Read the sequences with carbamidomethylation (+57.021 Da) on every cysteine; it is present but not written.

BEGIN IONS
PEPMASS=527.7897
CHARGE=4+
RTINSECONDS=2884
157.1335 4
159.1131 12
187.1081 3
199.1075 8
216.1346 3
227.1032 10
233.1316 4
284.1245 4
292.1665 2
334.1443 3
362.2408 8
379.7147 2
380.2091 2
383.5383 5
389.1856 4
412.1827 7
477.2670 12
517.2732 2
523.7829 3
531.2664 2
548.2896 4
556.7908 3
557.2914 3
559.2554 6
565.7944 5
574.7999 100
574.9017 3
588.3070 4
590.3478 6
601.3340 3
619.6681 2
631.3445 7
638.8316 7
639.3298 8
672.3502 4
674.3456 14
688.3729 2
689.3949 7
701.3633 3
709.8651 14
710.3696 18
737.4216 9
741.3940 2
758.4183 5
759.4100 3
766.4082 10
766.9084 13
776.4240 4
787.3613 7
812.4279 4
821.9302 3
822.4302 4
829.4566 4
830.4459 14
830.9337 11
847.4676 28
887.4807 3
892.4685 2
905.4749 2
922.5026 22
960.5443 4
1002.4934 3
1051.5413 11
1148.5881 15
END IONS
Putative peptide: YKVLNASAIPEGQFIDSKK, probability 0.99
Modified residues: none
Molecular formula: C96H154N24O29
Monoisotopic mass: 2107.1314 Da
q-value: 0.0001
Measured neutral mass: 2107.130 Da
Residues the ladder does not order: Y1-K2, V3-A6, G12-Q13, S17-K19
Fragment annotation:
mz,ion
362.2408,y3
477.2670,y4
590.3478,y5
737.4216,y6
922.5026,y8
1051.5413,y9
1148.5881,y10
574.7999,y10++
383.5383,y10+++
631.3445,y11++
710.3696,y13++
292.1665,b2
689.3949,b6
776.4240,b7
847.4676,b8
960.5443,b9
905.4749,y8-NH3
517.2732,y9-H2O++
565.7944,y10-H2O++
701.3633,y13-H2O++
601.3340,b5-NH3
758.4183,b7-H2O
759.4100,b7-NH3
379.7147,b7-H2O++
380.2091,b7-NH3++
829.4566,b8-H2O
830.4459,b8-NH3
199.1075,internal-PE-CO
216.1346,internal-SK
227.1032,internal-PE
284.1245,internal-PEG
412.1827,internal-PEGQ
559.2554,internal-PEGQF

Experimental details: organism=Mus musculus. Cleaved with trypsin. Instrument: Orbitrap Fusion Lumos, HCD.